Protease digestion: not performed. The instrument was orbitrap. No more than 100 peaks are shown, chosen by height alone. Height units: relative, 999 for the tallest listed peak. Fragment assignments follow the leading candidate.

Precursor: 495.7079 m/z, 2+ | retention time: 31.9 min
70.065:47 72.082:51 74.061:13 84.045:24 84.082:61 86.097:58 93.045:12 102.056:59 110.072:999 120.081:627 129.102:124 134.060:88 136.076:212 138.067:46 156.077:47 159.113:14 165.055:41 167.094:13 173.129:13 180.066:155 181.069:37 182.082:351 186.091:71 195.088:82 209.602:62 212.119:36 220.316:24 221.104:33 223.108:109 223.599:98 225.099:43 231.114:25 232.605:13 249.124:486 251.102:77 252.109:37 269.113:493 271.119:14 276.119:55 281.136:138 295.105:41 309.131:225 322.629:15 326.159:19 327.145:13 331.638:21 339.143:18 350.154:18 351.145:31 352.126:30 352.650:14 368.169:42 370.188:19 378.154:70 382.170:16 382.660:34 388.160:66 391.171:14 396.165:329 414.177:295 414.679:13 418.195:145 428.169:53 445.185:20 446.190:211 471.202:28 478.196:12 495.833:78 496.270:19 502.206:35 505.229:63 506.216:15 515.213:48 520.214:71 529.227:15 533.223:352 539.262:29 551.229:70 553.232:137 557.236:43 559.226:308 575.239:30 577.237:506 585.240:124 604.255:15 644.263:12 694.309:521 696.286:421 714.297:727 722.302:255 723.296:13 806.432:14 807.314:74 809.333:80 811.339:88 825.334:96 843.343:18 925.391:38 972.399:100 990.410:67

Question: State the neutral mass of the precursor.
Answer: The expression (m/z − 1.00728) × 2 evaluates to 989.401 Da.

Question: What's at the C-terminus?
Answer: Y, tyrosine.

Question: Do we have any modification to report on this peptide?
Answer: No, nothing to report.

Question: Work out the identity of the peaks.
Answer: imm(E-H2O) = 84.045 | imm(E) = 102.056 | imm(H) = 110.072 | imm(F) = 120.081 | imm(Y) = 136.076 | int(HG-CO) = 167.094 | y1+ = 182.082 | int(HG) = 195.088 | int(HS) = 225.099 | a2+ = 249.124 | y2-H2O+ = 251.102 | int(HGG) = 252.109 | y2+ = 269.113 | int(HGGG) = 309.131 | int(GGHS) = 339.143 | b7-H2O++ = 352.650 | y3-H2O+ = 388.160 | b3-H2O+ = 396.165 | b3+ = 414.177 | y4-H2O+ = 445.185 | b4+ = 471.202 | y5-H2O+ = 502.206 | y5+ = 520.214 | y6-H2O+ = 559.226 | y6+ = 577.237 | b6+ = 585.240 | a7+ = 694.309 | y7-H2O+ = 696.286 | y7+ = 714.297 | b7+ = 722.302 | b8+ = 809.333 | y8-H2O+ = 825.334 | y8+ = 843.343 | parent+ = 990.410

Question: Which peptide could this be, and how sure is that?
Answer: FEHGGGHSY
Estimated probability: 99%

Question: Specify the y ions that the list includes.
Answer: y1, y2, y5, y6, y7 and y8.

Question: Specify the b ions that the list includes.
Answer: b3, b4, b6, b7 and b8.

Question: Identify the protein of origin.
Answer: Transcription factor SOX-6 (SOX6, P35712), residues 353 to 361.

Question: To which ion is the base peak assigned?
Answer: m/z 110.072 corresponds to imm(H), i.e. the immonium ion of histidine.